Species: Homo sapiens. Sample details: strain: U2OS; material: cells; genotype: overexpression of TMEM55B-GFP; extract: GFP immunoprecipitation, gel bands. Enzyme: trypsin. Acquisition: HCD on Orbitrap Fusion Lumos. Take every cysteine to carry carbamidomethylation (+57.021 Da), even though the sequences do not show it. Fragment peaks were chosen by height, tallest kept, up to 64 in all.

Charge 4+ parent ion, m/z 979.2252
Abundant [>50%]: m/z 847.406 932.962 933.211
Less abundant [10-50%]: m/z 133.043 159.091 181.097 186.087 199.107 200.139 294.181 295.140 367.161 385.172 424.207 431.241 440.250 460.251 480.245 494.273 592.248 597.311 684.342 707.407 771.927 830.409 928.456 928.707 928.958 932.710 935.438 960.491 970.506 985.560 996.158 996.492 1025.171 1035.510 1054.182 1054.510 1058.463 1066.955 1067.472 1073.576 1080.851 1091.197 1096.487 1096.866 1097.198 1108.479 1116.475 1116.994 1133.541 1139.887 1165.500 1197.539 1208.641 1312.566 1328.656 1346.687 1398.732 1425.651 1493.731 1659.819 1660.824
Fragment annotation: y4 at 460.251 | y5 +H at 597.311 | y6 +S at 684.342 | y7 +Y at 847.406 | y7^2+ at 424.207 | y8 +L at 960.491 | y9 +L at 1073.576 | y11 +SW at 1346.687 | y14 +PSE at 1659.819 | y14^2+ at 830.409 | y27^2+ at 1493.731 | y27^3+ at 996.158 | y28^3+ +S at 1025.171 | y29^3+ +S at 1054.182 | y30^3+ +Q at 1096.866 | y34^4+ at 932.710 | b4 at 385.172 | b4-H2O at 367.161 | b5-H2O at 480.245 | PTIQ internal at 440.250 | imm(W) at 159.091 | y34^4+ M+1 at 932.962 | y34^4+ M+2 at 933.211 | y29^3+ M+1 at 1054.510 | y30^3+ M+1 at 1097.198 | y14 M+1 at 1660.824
Best hit: DAPTIQQSSPGSSLRLEEEAGTPSESWLLYSHPTSR, very likely, 90%
Molecular formula: C168H261N47O61
Calculated monoisotopic mass: 3912.8766 Da
Mass error: -1.3 ppm
Matched intensity: 53%
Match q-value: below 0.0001
Taxon: Homo sapiens
Residues whose order the peaks leave open: D1-A2, P3-T4, I5-Q6, P10-T22, P23-E25, S26-W27, P33-R36